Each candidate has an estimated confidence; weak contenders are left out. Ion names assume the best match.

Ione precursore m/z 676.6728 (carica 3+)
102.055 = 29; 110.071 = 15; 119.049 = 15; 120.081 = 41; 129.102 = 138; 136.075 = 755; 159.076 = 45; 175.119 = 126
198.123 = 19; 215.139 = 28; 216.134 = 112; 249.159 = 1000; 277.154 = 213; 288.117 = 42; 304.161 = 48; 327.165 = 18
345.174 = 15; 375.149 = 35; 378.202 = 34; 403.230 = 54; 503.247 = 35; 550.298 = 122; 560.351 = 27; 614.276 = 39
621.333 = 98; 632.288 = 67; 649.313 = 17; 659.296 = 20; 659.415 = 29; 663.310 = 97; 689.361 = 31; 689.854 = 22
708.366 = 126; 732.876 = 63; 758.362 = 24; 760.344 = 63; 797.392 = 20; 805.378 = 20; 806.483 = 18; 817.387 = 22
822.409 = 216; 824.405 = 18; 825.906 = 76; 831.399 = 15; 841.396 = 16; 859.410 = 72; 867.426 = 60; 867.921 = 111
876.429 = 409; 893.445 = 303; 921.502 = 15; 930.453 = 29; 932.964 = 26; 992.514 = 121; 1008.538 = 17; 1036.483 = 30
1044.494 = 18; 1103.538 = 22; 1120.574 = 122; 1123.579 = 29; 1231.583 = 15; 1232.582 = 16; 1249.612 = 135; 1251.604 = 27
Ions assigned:
249.16,a2+
136.08,imm(Y)
876.43,y16++
893.45,y8+
822.41,y7+
277.15,b2+
1249.61,y11+
175.12,y1+
708.37,y6+
550.30,y4+
1120.57,y10+
992.51,y9+
216.13,internal-SK
867.92,y16-NH3++
621.33,y5+
825.91,y15++
732.88,y13++
867.43,y16-H2O++
403.23,y3+
304.16,y2+
159.08,internal-TG
288.12,internal-TGE
120.08,imm(F)
375.15,internal-TGES
378.20,b3+
689.36,y12++
1036.48,b9+
102.06,imm(E)
215.14,internal-IT
932.96,y17++
1103.54,y10-NH3+
817.39,y15-NH3++
805.38,y7-NH3+
797.39,y14++
198.12,internal-SK-H2O
327.17,internal-ESK-H2O
1232.58,y11-NH3+
345.17,internal-ESK
Best hit: YITGESKEQVANSAFVER
Match probability: 0.99
Other contenders: nothing close
Elemental formula: C88H138N24O31
Precursor error: +0.3 ppm

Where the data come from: Species sampled: Homo sapiens. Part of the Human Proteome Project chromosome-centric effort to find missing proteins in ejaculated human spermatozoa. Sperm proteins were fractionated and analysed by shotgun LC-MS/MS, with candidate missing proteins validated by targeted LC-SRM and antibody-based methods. Sample conditions: material: ejaculated spermatozoa. The spectra were recorded with HCD fragmentation.